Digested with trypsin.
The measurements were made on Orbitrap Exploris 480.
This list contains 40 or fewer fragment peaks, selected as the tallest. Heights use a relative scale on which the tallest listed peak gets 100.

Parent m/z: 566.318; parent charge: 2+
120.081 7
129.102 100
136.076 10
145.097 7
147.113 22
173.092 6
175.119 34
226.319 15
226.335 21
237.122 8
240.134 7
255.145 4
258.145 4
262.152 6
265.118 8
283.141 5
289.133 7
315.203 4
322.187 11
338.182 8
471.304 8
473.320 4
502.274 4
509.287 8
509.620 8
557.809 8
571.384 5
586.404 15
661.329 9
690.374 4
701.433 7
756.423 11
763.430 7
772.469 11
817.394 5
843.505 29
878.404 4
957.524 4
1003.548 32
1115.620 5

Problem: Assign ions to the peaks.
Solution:
m/z 175.12: y_1
m/z 473.32: y_4
m/z 586.40: y_5
m/z 701.43: y_6
m/z 772.47: y_7
m/z 843.51: y_8
m/z 502.27: y_9²⁺
m/z 289.13: b_2
m/z 957.52: b_9
m/z 557.81: precursor-NH3²⁺

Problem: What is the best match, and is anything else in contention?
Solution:
1) KC[Carbamidomethyl]AADLGLKR | 0.99

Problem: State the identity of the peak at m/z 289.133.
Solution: m/z 289.133 is identified as b_2, representing the first 2 residues (KC), charge 1+.